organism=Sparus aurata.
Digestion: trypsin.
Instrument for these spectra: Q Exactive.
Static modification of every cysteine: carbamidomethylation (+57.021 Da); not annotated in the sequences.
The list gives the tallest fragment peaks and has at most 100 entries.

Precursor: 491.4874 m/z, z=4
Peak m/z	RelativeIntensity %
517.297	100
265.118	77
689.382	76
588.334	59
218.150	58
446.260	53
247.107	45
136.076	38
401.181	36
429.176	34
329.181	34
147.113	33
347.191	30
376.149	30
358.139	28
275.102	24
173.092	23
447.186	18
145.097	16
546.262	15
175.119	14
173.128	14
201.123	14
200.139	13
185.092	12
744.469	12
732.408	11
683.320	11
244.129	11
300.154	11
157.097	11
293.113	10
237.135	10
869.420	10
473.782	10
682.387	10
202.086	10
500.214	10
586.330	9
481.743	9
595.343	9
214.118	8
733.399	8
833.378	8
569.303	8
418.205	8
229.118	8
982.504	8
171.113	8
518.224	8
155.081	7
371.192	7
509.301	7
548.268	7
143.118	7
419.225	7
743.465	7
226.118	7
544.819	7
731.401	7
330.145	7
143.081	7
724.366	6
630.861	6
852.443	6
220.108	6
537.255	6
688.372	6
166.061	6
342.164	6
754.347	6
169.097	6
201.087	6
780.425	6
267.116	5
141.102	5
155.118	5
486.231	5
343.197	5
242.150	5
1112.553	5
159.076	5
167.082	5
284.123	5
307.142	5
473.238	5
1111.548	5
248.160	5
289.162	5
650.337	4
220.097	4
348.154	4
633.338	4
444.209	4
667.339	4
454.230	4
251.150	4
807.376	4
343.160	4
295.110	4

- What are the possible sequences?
  LSPSASGDHELSVHQENR
Estimated confidence: confident

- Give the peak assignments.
  173.128  a2
175.119  y1
201.123  b2
289.162  y2
342.164  y5^2
371.192  y9^3
401.181  y3-17
418.205  y3
546.262  y4
683.320  y5
754.347  y13^2
833.378  y15^2
869.420  y7
982.504  y8
1111.548  y9
1112.553  y9 isotope

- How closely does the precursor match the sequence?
  That is an error of +0.7 ppm, since the calculated m/z is 491.4871.

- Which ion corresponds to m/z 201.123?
  That's b2 at m/z 201.123, in other words the first 2 residues (LS), charge 1+.

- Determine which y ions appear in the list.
  y1, y2, y3, y4, y5, y7, y8, y9, y13 and y15.

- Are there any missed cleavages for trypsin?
  It has none.